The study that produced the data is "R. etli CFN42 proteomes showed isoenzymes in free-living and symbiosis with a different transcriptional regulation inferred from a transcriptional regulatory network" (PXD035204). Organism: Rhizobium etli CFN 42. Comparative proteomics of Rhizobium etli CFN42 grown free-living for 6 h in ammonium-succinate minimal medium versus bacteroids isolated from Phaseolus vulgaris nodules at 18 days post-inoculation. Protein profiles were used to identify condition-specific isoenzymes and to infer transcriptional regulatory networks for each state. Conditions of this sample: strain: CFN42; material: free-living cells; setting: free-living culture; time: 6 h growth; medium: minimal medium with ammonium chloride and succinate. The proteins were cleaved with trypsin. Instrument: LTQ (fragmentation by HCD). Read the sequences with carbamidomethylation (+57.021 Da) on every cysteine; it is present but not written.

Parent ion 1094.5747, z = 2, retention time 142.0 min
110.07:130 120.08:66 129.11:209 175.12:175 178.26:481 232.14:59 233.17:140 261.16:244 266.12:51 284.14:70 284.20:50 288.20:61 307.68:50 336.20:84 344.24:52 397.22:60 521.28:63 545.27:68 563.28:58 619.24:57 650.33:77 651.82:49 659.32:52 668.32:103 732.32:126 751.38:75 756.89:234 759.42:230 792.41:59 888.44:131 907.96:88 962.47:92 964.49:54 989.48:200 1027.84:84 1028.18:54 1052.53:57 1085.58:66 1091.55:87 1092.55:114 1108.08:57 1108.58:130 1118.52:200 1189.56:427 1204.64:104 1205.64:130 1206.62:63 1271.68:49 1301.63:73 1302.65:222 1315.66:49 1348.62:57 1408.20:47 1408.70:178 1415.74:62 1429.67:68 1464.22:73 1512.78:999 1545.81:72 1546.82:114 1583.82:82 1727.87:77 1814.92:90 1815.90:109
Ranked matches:
1. LFISGSAPLLAETHTEFQAR, 99%
Modifications: none
Formula: C99H154N26O30
Error: +1.1 ppm
Explained intensity: 49%
Bond coverage: 14 of 19
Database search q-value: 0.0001
Protein: 3-methylmercaptopropionyl-CoA ligase (matB, Q2KBQ4)
Location: 263-282
Taxon: Rhizobium etli
Fragment ions: 110.07 is immonium H; 120.08 is immonium F; 175.12 is y1; 233.17 is a2; 261.16 is b2; 521.28 is y4; 650.33 is y5; 651.82 is y11++; 751.38 is y6; 756.89 is y13++; 792.41 is y14++; 888.44 is y7; 964.49 is y18++; 989.48 is y8; 1085.58 is p-H2O++; 1118.52 is y9; 1189.56 is y10; 1302.65 is y11; 1415.74 is y12; 1512.78 is y13; 1583.82 is y14; 1727.87 is y16